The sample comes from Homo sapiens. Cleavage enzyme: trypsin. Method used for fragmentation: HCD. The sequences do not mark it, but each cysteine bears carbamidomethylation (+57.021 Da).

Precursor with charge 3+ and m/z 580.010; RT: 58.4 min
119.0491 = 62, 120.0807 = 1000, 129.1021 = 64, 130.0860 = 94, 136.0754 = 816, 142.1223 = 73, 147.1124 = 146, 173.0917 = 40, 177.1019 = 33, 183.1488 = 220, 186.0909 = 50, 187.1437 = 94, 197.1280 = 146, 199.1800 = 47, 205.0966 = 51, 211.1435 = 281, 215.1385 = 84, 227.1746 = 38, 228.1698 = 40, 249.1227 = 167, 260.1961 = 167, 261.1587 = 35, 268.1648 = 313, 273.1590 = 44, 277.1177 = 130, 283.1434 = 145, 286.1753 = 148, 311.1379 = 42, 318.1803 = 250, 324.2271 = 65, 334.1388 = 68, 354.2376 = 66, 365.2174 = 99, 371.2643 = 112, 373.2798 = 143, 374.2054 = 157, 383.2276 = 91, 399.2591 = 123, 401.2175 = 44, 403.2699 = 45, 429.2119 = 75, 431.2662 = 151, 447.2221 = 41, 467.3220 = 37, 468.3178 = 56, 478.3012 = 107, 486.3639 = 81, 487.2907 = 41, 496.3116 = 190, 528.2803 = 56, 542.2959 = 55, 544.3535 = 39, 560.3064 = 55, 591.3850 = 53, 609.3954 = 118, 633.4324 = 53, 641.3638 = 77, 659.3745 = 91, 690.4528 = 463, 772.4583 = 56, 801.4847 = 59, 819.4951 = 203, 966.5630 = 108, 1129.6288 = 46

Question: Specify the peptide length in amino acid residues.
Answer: 15 residues in total.

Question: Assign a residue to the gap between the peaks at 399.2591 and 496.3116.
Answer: The spacing of 97.0525 matches proline (P), whose residue mass is 97.0528.

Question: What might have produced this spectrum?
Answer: ITALPLYFEGFLLIK (prob. 99%)

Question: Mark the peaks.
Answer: imm(F) (120.0807) | y1-H2O (129.1021) | y1-NH3 (130.0860) | imm(Y) (136.0754) | y1 (147.1124) | TA internal (173.0917) | GF-CO internal (177.1019) | LP-CO internal (183.1488) | y3++ (187.1437) | b2-H2O (197.1280) | LL-CO internal (199.1800) | GF internal (205.0966) | LP internal (211.1435) | b2 (215.1385) | LL internal (227.1746) | FE-CO internal (249.1227) | y2 (260.1961) | FL internal (261.1587) | b3-H2O (268.1648) | FE internal (277.1177) | YF-CO internal (283.1434) | b3 (286.1753) | YF internal (311.1379) | GFL internal (318.1803) | LPL internal (324.2271) | FEG internal (334.1388) | a4 (371.2643) | y3 (373.2798) | PLY internal (374.2054) | TALP internal (383.2276) | b4 (399.2591) | GFLL internal (431.2662) | EGFL internal (447.2221) | a5 (468.3178) | b5-H2O (478.3012) | y4 (486.3639) | LPLY internal (487.2907) | b5 (496.3116) | b6-H2O (591.3850) | b6 (609.3954) | y5 (633.4324) | y6 (690.4528) | b7 (772.4583) | y7-H2O (801.4847) | y7 (819.4951) | y8 (966.5630) | y9 (1129.6288)

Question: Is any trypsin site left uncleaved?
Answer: None were missed.

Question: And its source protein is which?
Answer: Signal-transducing adaptor protein 1 (STAP1, Q9ULZ2), residues 21 to 35.

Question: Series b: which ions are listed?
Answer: b2, b3, b4, b5, b6 and b7.

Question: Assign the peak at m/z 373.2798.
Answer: The ion y3 accounts for m/z 373.2798: the last 3 residues (LIK), charge 1+.